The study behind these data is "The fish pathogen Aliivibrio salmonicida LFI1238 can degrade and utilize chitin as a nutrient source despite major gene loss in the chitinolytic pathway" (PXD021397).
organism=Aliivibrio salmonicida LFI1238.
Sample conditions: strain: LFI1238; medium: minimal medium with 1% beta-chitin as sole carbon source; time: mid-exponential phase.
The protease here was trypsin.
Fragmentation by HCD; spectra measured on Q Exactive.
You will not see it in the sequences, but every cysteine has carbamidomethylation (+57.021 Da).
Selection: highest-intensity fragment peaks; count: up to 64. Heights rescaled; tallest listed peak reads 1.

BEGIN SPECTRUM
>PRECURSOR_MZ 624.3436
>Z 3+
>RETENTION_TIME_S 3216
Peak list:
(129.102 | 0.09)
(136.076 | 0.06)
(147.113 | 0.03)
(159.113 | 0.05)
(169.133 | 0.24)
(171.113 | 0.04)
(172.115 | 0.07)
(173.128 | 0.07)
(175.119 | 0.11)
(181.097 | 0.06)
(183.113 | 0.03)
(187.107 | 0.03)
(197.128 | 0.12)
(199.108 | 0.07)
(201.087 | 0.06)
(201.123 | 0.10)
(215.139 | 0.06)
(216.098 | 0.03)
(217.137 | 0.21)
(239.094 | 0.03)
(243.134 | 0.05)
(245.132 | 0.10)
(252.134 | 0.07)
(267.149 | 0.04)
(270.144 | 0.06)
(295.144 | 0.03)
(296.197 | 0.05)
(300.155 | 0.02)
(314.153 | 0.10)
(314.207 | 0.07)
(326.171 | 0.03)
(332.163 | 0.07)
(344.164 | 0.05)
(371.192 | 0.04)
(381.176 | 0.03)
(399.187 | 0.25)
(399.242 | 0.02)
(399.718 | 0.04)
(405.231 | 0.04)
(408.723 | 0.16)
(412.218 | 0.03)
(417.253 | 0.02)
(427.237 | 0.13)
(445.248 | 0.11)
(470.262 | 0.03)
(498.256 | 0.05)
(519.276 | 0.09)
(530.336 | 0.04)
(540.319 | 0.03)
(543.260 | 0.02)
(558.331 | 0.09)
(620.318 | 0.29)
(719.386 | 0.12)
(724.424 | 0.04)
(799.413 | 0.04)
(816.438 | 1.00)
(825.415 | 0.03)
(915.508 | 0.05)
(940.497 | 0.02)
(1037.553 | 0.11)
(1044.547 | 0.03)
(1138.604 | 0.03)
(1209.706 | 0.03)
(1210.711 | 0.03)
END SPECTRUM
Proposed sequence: MLSLIPTAEVPVTNMVR
Posterior probability: 99%
PTMs: none
Monoisotopic mass: 1870.0056 Da
Mass error: +1.8 ppm
Explained intensity: 80%
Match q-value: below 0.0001
Protein: Serine--tRNA ligase (serS, B6ENN5)
Protein positions: 236-252
Precursor neutral mass: 1870.009 Da
Order not shown by the fragments: M1-L2, P6-A8, T13-N14, M15-V16
Ion assignments: internal-VP-CO = 169.133, internal-PT-CO = 171.113, internal-LS-CO = 173.128, y1 = 175.119, internal-PT-H2O = 181.097, internal-LS-H2O = 183.113, internal-VP = 197.128, internal-PT = 199.108, internal-AE = 201.087, internal-LS = 201.123, internal-TN = 216.098, a2 = 217.137, b2 = 245.132, internal-PTA-H2O = 252.134, internal-PTA = 270.144, internal-VPV = 296.197, internal-AEV = 300.155, b3-H2O = 314.153, internal-LSL = 314.207, internal-EVP = 326.171, b3 = 332.163, internal-PTAE = 399.187, y7-H2O^2+ = 399.718, y3 = 405.231, y7^2+ = 408.723, internal-PVTN = 412.218, a4 = 417.253, b4-H2O = 427.237, b4 = 445.248, internal-PTAEV = 498.256, a5 = 530.336, b5-H2O = 540.319, internal-PVTNM = 543.260, b5 = 558.331, y5 = 620.318, y6 = 719.386, y7-NH3 = 799.413, y7 = 816.438, y8 = 915.508, y9 = 1044.547